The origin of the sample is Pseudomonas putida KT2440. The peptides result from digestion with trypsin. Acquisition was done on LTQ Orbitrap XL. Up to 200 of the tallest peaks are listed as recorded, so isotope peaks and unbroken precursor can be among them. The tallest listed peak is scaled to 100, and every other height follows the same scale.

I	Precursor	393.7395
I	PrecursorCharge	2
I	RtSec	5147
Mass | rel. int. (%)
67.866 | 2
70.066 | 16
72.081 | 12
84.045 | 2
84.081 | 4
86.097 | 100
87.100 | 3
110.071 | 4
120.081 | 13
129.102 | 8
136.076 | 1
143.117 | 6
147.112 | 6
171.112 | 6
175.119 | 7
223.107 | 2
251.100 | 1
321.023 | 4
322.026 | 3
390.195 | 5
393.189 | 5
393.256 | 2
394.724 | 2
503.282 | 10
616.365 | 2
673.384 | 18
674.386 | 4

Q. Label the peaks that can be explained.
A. 147.112 (y1 +K) | 390.195 (y3 +NE) | 503.282 (y4 +L) | 616.365 (y5 +I) | 673.384 (y6 +G) | 171.112 (b2 +LG) | 129.102 (y1-H2O) | 143.117 (a2) | 84.045 (imm. E-H2O) | 84.081 (imm. K-NH3) | 86.097 (imm. L/I) | 87.100 (imm. L/I 13C) | 674.386 (y6 13C)

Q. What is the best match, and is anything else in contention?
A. LGILNEK (0.99)

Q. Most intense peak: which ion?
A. The annotation at m/z 86.097 is imm. L/I, which stands for the immonium ion of leucine or isoleucine.

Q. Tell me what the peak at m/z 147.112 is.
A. Ion: y1. m/z: 147.112. Corresponds to the last residue (K), charge 1+.

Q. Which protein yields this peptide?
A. Methyl-accepting chemotaxis transducer (PP_1488, Q88MT0), residues 360 to 366.